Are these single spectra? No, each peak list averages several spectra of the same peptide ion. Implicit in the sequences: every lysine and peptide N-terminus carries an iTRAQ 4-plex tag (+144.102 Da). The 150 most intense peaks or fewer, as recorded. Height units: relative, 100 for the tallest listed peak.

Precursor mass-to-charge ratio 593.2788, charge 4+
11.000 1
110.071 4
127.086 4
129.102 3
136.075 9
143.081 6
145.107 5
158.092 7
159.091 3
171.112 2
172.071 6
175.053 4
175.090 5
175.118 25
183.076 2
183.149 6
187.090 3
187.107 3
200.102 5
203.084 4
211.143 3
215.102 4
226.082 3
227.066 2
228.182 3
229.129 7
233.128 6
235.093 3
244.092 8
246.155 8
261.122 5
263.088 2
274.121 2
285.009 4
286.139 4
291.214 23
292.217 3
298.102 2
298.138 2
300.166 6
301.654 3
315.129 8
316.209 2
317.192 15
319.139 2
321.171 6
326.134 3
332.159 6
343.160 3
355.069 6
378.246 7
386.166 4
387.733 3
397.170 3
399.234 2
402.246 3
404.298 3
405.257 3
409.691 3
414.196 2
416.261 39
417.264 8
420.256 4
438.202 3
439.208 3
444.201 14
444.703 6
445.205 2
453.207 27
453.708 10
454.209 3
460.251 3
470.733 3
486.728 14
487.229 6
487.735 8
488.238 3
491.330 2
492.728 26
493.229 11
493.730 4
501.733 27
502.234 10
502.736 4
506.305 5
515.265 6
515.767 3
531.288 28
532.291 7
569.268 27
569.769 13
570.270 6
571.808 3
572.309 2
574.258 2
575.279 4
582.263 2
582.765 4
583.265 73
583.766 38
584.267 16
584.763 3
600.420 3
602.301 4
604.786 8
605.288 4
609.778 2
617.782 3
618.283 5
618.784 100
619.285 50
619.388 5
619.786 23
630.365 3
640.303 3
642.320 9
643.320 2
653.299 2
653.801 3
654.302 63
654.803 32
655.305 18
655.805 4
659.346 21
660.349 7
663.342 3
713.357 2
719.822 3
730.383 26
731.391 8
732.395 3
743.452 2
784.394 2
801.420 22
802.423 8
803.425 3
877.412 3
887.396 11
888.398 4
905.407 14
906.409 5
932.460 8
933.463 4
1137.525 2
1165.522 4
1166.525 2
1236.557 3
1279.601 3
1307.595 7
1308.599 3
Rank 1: ADRDESSPYAAMMAAQDVAAR
Assignment confidence: 0.99
Molecular formula: C94[13C]3H156N29[15N]O35S2 | Matched intensity: 78% | Residues the ladder does not order: A1-D4, E5-S6
Marked peaks:
- immonium Y, 136.075
- int. AA, 143.081
- intact tag, 145.107
- y1-NH3, 158.092
- int. VA, 171.112
- int. AM-CO, 175.090
- y1, 175.118
- int. DV-CO, 187.107
- int. AQ, 200.102
- int. AM, 203.084
- int. DV, 215.102
- y2-NH3, 229.129
- int. PY-CO, 233.128
- int. MM-CO, 235.093
- int. QD, 244.092
- y2, 246.155
- int. PY, 261.122
- int. MM, 263.088
- int. AAM, 274.121
- int. DVA, 286.139
- y3-NH3, 300.166
- b4(2+), 301.654
- int. AQD, 315.129
- y3, 317.192
- y6-H2O(2+), 321.171
- int. PYA, 332.159
- int. QDV, 343.160
- int. AAQD, 386.166
- y4-NH3, 399.234
- b6(2+), 409.691
- int. AQDV, 414.196
- y4, 416.261
- y4 13C, 417.264
- b7-H2O(2+), 444.201
- b7-H2O(2+) 13C, 444.703
- b7-H2O(2+) 13C2, 445.205
- b7(2+), 453.207
- b7(2+) 13C, 453.708
- b7(2+) 13C2, 454.209
- b8-H2O(2+), 492.728
- b8-H2O(2+) 13C, 493.229
- b8-H2O(2+) 13C2, 493.730
- b8(2+), 501.733
- b8(2+) 13C, 502.234
- b8(2+) 13C2, 502.736
- y5, 531.288
- y5 13C, 532.291
- b9-H2O(2+), 574.258
- b9(2+), 583.265
- b9(2+) 13C, 583.766
- b9(2+) 13C2, 584.267
- b9(2+) 13C3, 584.763
- b4, 602.301
- b10-H2O(2+), 609.778
- b10(2+), 618.784
- b10(2+) 13C, 619.285
- b10(2+) 13C2, 619.786
- y6-NH3, 642.320
- y6-NH3 13C, 643.320
- b11(2+), 654.302
- b11(2+) 13C, 654.803
- b11(2+) 13C2, 655.305
- b11(2+) 13C3, 655.805
- y6, 659.346
- y6 13C, 660.349
- b12(2+), 719.822
- y7, 730.383
- y7 13C, 731.391
- y7 13C2, 732.395
- y8-NH3, 784.394
- y8, 801.420
- y8 13C, 802.423
- y8 13C2, 803.425
- a7, 877.412
- b7-H2O, 887.396
- b7-H2O 13C, 888.398
- b7, 905.407
- b7 13C, 906.409
- y9, 932.460
- y9 13C, 933.463
- a9, 1137.525
- b9, 1165.522
- b9 13C, 1166.525
- b10, 1236.557
- a11, 1279.601
- b11, 1307.595
- b11 13C, 1308.599

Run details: The sample was prepared from Plasmodium falciparum. Fragmentation = HCD.